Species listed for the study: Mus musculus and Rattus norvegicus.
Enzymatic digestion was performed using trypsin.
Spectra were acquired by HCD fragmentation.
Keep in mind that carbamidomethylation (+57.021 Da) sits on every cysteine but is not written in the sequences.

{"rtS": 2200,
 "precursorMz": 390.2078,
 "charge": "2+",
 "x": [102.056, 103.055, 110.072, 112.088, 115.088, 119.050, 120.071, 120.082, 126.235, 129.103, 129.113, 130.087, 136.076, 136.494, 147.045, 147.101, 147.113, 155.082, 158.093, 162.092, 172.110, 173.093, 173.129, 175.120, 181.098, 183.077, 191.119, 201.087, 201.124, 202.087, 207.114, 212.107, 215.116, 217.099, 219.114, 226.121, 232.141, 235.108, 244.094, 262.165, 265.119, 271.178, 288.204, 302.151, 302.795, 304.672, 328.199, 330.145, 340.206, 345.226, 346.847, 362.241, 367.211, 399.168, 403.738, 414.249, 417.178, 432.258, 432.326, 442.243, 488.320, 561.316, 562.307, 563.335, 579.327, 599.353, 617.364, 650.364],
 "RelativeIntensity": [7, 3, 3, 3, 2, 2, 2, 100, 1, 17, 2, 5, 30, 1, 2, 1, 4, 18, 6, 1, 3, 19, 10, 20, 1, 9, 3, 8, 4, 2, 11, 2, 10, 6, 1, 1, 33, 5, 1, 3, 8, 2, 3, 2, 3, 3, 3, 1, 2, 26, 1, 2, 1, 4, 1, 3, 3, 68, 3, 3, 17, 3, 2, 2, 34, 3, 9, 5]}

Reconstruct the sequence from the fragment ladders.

The precursor sits at m/z 390.2078 with charge 2+, so the neutral mass is 778.401 Da.

In the y series, reading runs from the C-terminus and begins at water plus a proton (19.018):
y1 175.120: +156.102 = R
y2 232.141: +57.021 = G
y3 345.226: +113.085 = L/I
y4 432.258: +87.032 = S
y5 579.327: +147.069 = F
y6 650.364: +71.037 = A
MH+ - last y ion: 129.04 = E

The matched peptide is EAFSIGR, calculated mass 778.397 Da. The masses do not tell L from I, so that choice is not read from the ladders.

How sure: 99%
Peak annotations: 102.056 a1; 112.088 R-NH3 immonium; 120.082 F immonium; 129.113 R immonium; 158.093 y1-NH3; 173.093 a2; 173.129 SI-CO internal; 175.120 y1; 183.077 b2-H2O; 191.119 AF-CO internal; 201.087 b2; 201.124 SI internal; 207.114 FS-CO internal; 215.116 y2-NH3; 217.099 FS-H2O internal; 219.114 AF internal; 232.141 y2; 235.108 FS internal; 328.199 y3-NH3; 330.145 b3-H2O; 345.226 y3; 414.249 y4-H2O; 417.178 b4-H2O; 432.258 y4; 561.316 y5-H2O; 579.327 y5; 650.364 y6